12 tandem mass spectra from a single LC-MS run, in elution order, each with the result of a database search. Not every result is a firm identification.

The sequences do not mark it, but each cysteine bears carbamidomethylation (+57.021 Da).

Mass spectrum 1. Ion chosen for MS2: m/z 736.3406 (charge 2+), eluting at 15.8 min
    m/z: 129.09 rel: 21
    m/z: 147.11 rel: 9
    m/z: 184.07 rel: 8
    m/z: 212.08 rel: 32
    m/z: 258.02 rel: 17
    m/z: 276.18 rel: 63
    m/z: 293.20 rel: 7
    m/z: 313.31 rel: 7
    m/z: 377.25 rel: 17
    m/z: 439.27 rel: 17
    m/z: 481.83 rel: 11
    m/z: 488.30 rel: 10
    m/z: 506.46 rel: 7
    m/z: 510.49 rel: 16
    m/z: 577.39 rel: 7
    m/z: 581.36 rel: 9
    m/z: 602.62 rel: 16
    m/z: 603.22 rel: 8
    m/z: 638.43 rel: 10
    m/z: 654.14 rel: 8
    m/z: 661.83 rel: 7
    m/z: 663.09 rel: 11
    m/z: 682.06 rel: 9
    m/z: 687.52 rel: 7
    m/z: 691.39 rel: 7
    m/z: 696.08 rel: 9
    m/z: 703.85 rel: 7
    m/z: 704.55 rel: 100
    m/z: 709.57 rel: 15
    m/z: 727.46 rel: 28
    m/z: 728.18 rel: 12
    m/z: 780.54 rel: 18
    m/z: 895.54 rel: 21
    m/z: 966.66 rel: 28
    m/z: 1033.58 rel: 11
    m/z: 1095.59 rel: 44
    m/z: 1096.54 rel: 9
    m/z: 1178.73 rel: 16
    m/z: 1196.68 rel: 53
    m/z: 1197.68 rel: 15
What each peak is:
147.11  y1
439.27  y3
510.49  y4
581.36  y5
638.43  y6
709.57  y7
780.54  y8
895.54  y9
966.66  y10
1095.59  y11
1196.68  y12
663.09  y13 2+
377.25  b3
506.46  b4
577.39  b5
481.83  b10 2+
1033.58  b11
691.39  y7-H2O
654.14  y13-H2O 2+
488.30  b4-H2O
276.18  y2 or b2
1178.73  b12-H2O or y12-H2O
727.46  prec-H2O 2+
1096.54  y11 13C
1197.68  y12 13C
Proposed peptide: M[+15.9949]KTEADAAGAAYEK (confident, 99%)

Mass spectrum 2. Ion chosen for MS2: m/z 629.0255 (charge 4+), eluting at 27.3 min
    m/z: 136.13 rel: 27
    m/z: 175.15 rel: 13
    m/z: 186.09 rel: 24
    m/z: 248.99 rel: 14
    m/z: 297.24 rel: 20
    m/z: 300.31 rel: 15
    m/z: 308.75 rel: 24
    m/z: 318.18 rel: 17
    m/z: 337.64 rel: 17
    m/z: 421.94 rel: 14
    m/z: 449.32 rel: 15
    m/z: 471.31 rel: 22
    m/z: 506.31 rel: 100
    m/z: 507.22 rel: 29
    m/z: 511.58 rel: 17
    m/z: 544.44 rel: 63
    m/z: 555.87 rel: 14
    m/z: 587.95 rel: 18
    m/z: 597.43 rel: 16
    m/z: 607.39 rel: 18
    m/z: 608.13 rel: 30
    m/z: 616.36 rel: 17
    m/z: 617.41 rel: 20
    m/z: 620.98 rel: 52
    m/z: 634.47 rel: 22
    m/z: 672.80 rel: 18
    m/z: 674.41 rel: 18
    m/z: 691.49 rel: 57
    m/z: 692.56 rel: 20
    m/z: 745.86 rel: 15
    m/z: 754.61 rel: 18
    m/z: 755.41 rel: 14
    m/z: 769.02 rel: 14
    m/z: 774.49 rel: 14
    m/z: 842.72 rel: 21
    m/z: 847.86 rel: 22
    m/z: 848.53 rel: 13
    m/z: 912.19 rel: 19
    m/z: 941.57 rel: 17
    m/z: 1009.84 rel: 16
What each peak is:
175.15  y1
449.32  y3
506.31  y4
634.47  y5
691.49  y6
847.86  b14 2+
912.19  b15 2+
617.41  y5-NH3
674.41  y6-NH3
607.39  b10-H2O 2+
616.36  b10 2+ or y5-H2O
754.61  b12 2+ or y13-H2O 2+
136.13  immonium Y
507.22  y4 13C
692.56  y6 13C
Proposed peptide: ELRDACENKDIYGEEGQGNCR (probable, 90%)

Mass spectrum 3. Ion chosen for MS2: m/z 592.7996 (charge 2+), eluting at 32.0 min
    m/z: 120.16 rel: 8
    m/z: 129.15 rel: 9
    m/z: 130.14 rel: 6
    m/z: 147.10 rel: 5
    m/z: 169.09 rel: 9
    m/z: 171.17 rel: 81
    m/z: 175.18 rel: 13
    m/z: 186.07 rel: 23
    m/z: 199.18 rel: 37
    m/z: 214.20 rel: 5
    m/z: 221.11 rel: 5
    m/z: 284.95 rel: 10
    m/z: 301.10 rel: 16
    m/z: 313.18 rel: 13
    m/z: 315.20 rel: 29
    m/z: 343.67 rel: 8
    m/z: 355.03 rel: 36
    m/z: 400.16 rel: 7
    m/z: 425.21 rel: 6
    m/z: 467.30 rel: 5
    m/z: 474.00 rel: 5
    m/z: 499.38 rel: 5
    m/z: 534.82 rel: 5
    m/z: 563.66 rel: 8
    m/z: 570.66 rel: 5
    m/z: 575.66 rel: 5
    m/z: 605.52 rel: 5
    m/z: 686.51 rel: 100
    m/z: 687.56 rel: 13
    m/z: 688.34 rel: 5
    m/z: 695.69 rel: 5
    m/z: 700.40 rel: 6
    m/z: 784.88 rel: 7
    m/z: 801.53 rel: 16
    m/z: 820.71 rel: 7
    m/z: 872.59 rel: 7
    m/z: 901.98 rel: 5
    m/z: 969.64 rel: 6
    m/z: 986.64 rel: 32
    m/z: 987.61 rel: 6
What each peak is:
175.18  y1
686.51  y6
343.67  y6 2+
801.53  y7
872.59  y8
986.64  y9
199.18  b2
313.18  b3
499.38  b5
969.64  y9-NH3
171.17  a2
687.56  y6 13C
987.61  y9 13C
Proposed peptide: VVNADPEIGDR (confident, 99%)

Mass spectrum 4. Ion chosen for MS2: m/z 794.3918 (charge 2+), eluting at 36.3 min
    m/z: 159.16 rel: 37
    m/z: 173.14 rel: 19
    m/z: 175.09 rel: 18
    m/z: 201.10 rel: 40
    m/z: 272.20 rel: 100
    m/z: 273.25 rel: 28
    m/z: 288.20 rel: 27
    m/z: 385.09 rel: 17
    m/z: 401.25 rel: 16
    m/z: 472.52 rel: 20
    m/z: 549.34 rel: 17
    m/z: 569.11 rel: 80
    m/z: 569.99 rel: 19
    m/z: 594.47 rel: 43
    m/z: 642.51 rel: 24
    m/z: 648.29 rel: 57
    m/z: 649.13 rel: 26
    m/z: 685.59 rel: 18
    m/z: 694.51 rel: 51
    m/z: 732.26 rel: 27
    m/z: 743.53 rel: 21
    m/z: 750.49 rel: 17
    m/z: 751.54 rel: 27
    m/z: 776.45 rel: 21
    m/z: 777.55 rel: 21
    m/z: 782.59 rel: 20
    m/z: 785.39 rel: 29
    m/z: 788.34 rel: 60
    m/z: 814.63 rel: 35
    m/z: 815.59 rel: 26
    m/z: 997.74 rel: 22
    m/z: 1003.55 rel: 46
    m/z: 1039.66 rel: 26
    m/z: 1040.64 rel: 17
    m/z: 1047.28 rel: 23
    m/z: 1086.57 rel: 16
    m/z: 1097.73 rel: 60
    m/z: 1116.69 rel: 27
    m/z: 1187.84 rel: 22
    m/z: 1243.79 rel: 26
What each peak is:
549.34  y5
1003.55  y9
1116.69  y10
1187.84  y11
594.47  y11 2+
694.51  y13 2+
201.10  b2
272.20  b3
401.25  b4
472.52  b5
642.51  b7
1039.66  b10
685.59  y13-H2O 2+
173.14  a2
785.39  prec-H2O 2+
1040.64  b10 13C
Proposed peptide: TVAEAIGMHESTVSR (confident, 99%)

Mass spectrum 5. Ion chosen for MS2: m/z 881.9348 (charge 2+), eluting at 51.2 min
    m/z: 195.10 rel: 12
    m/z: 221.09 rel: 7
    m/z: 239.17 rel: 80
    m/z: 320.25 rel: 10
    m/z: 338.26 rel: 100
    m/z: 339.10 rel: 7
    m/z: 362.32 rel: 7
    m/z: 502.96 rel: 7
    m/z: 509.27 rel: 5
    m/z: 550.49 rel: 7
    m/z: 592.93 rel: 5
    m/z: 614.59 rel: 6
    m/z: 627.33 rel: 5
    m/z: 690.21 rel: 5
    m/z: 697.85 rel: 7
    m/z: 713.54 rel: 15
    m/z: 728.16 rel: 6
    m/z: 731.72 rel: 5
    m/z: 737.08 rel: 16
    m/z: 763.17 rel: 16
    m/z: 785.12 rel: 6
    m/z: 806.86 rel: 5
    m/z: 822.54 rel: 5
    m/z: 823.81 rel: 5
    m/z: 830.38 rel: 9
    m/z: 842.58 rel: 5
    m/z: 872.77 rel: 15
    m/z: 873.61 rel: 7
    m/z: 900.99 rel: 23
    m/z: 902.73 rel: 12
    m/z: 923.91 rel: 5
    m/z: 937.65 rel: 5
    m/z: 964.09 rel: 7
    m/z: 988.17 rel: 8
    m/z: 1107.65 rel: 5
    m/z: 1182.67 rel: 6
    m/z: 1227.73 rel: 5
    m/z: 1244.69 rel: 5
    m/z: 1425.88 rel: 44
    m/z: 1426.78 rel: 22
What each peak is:
1227.73  y10
614.59  y10 2+
1425.88  y12
713.54  y12 2+
763.17  y13 2+
239.17  b2
338.26  b3
822.54  y14-H2O 2+
221.09  b2-H2O
320.25  b3-H2O
872.77  prec-H2O 2+
1426.78  y12 13C
Proposed peptide: THVPTPVMAEYYAQR (possible, 60%)

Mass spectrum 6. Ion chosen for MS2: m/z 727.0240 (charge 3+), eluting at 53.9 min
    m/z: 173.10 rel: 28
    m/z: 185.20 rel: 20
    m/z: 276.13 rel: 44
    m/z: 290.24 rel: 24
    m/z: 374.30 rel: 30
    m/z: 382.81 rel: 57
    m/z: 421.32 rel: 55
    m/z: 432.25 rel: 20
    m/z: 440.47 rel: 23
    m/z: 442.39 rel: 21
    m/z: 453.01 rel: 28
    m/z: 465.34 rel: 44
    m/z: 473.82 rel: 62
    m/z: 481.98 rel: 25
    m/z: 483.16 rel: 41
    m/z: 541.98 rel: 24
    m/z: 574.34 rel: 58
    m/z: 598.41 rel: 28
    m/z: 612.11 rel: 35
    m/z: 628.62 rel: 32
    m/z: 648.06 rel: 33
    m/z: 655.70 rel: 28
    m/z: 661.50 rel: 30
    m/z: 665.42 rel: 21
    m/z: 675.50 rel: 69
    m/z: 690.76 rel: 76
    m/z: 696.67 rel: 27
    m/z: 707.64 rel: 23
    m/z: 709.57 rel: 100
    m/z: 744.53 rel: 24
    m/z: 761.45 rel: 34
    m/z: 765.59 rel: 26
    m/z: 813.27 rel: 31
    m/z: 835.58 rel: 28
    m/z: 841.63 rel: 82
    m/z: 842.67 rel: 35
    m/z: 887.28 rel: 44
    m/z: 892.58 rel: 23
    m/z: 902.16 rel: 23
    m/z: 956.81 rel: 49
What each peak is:
374.30  y4
574.34  y6
744.53  y8
841.63  y9
421.32  y9 2+
956.81  y10
465.34  b5
382.81  b8 2+
432.25  b9 2+
483.16  b10 2+
835.58  a9
842.67  y9 13C
Proposed peptide: QAHGAALDVTVCDPGLEAGAAR (probable, 90%)

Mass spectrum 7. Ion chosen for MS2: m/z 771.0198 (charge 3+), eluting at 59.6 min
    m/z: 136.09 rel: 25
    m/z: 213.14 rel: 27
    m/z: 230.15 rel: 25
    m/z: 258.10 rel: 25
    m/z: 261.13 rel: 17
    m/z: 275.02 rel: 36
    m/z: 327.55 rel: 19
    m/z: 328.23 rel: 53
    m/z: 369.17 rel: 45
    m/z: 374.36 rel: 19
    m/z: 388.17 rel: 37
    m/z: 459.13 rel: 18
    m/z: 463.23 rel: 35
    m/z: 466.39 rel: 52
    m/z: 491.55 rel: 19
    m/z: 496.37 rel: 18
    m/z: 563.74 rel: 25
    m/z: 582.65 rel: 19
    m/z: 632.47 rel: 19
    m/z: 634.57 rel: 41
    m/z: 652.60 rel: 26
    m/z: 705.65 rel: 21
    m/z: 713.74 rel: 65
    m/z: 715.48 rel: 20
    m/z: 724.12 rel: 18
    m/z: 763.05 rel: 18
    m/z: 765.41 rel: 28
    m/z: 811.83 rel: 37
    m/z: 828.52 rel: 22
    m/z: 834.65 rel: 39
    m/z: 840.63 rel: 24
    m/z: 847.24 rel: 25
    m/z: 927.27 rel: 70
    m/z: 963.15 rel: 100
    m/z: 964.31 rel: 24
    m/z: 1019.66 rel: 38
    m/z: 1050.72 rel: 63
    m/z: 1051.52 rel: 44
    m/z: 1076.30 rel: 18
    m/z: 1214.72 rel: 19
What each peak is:
261.13  y2
374.36  y3
828.52  y7
496.37  y8 2+
811.83  y14 2+
847.24  y15 2+
927.27  y16 2+
1076.30  y19 2+
275.02  b2
388.17  b3
459.13  b4
230.15  b4 2+
258.10  b2-NH3
765.41  prec-H2O 3+
136.09  immonium Y
Proposed peptide: CNLACAGCGKIDYPDEILNK (confident, 99%)

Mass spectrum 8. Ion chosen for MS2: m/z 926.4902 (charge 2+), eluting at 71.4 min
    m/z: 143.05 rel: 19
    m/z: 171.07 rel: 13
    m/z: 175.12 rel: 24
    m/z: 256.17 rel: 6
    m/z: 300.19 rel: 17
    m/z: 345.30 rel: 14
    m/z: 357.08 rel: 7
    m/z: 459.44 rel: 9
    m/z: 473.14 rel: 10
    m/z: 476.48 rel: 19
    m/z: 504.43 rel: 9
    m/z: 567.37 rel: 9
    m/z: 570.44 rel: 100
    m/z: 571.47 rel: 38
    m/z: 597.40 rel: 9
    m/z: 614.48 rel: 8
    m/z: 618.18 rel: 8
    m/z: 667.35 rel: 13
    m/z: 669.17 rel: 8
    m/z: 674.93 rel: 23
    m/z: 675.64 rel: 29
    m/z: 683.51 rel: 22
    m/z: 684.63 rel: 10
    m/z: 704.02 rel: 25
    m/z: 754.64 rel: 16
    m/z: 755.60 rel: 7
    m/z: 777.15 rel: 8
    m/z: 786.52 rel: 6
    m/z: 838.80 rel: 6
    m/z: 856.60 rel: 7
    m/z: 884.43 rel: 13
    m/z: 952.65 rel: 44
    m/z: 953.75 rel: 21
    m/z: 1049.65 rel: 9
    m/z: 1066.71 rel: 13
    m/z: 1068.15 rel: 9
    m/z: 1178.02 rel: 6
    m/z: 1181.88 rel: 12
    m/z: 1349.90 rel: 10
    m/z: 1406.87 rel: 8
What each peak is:
175.12  y1
345.30  y3
570.44  y5
683.51  y6
754.64  y7
952.65  y9
1066.71  y10
674.93  y13 2+
777.15  y15 2+
171.07  b2
300.19  b3
504.43  b5
786.52  b8
1049.65  y10-NH3
143.05  a2
571.47  y5 13C
684.63  y6 13C
755.60  y7 13C
953.75  y9 13C
Proposed peptide: GIEFGPANNPTALPQGIR (confident, 99%)

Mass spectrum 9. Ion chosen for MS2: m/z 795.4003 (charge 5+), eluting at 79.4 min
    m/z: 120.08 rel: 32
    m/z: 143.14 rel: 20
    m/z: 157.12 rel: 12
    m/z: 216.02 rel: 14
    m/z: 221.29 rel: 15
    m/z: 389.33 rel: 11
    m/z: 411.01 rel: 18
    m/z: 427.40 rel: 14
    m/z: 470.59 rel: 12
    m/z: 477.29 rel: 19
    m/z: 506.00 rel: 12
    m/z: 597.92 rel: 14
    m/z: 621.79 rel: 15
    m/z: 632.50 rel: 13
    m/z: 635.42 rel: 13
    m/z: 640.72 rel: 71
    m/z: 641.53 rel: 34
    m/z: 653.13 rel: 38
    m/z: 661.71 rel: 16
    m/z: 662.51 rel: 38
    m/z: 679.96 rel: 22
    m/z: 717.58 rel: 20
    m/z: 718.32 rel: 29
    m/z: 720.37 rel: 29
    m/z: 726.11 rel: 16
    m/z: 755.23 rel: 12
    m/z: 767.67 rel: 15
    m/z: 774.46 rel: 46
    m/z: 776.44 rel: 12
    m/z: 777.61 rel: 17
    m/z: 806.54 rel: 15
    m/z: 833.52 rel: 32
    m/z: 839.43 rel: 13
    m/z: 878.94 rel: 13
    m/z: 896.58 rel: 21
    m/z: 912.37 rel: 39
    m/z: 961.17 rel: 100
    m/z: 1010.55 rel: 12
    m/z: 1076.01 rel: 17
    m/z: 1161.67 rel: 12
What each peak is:
776.44  y13 2+
640.72  y17 3+
717.58  y19 3+
755.23  y20 3+
774.46  y21 3+
896.58  b7
661.71  b11 2+
157.12  y1-H2O
1076.01  b19 2+ or y19 2+
120.08  immonium F
Proposed peptide: M[+15.9949]YIHTSFPNNTFALGLDDPGTILWQDKPKQNPAAR (probable, 90%)

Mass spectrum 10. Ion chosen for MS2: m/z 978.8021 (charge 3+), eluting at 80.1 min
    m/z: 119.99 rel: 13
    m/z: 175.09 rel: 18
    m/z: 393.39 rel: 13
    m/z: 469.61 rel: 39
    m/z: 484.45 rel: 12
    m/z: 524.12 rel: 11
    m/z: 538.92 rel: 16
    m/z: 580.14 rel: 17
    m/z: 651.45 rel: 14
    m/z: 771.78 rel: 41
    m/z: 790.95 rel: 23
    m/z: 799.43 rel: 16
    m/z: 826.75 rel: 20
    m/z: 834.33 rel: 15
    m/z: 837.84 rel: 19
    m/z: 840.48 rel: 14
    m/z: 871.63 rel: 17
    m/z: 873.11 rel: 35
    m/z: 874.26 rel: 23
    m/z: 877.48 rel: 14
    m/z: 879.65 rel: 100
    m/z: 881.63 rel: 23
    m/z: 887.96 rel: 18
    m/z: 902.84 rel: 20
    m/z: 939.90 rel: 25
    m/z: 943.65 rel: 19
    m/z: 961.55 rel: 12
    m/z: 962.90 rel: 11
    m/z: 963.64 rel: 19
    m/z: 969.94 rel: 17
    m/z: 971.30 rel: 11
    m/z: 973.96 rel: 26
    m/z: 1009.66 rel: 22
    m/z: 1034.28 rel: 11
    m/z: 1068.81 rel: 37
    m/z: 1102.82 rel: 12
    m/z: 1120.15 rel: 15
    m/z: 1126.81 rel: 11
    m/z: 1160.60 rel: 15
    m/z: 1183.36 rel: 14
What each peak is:
175.09  y1
484.45  y4
826.75  y7
939.90  y8
1068.81  y19 2+
799.43  b7
1009.66  b9
393.39  b3-H2O
Proposed peptide: SWHSADDPIPGDHFSCDAIQTLIVPR (probable, 90%)

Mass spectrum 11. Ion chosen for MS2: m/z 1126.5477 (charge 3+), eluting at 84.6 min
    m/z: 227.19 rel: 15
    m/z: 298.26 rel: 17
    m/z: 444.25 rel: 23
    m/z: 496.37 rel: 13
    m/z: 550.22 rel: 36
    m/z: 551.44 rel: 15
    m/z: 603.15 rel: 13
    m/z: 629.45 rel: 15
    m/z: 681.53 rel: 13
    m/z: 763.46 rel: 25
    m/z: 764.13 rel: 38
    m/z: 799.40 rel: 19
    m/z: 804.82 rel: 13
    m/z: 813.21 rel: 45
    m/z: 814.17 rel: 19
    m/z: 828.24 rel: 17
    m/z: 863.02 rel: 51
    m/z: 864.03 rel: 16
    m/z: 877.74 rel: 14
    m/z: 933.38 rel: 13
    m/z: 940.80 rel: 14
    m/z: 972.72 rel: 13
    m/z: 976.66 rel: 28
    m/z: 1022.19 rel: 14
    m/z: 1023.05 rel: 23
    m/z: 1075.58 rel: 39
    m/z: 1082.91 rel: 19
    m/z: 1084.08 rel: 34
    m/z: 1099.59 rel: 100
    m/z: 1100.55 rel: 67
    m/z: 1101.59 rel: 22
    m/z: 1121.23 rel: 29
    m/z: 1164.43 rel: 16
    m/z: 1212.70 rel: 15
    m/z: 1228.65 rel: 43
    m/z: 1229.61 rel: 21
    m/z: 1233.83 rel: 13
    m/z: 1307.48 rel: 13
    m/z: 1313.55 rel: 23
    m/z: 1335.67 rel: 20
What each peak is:
444.25  y8 2+
1099.59  y10
550.22  y10 2+
1212.70  y11
1313.55  y12
828.24  y15 2+
877.74  y16 2+
1075.58  y20 2+
1228.65  b12
763.46  b15 2+
813.21  b16 2+
976.66  b19 2+
1100.55  y10 13C
1229.61  b12 13C
Proposed peptide: VEDALSAARDEAPEAVVLDITLPDGSGHDVCR (probable, 90%)

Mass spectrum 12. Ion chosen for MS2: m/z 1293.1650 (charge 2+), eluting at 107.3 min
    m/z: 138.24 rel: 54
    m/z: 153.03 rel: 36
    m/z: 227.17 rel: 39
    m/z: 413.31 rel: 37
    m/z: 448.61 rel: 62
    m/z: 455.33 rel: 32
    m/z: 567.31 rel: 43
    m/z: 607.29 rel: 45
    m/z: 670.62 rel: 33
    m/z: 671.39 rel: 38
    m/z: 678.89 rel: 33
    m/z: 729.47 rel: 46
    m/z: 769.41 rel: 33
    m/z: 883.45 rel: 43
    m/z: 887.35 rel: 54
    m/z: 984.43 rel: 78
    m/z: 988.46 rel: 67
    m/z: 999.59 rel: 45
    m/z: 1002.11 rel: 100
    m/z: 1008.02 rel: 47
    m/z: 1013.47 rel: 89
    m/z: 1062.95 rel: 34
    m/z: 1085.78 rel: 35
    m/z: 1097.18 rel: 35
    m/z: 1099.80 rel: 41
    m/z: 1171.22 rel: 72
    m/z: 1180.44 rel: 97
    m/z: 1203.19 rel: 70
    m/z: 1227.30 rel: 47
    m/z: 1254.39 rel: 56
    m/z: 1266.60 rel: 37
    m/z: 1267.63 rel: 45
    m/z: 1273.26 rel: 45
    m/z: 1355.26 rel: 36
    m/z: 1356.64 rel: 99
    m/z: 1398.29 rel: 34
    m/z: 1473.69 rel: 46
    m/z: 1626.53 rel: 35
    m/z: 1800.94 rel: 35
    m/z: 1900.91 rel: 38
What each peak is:
670.62  y6
769.41  y7
999.59  y9
1800.94  y17
984.43  b10
Proposed peptide: ATAESLLVQAFVGEAVETVTHEGAR (probable, 90%)

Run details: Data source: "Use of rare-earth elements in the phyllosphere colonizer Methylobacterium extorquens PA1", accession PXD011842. Derived from Methylorubrum extorquens PA1. Sample conditions: strain: PA1; material: bacterial cells. The proteins were cleaved with trypsin. The mass spectrometer used was Orbitrap Fusion, with HCD as the fragmentation method. MS2 resolution: low (0.5 m/z tolerance).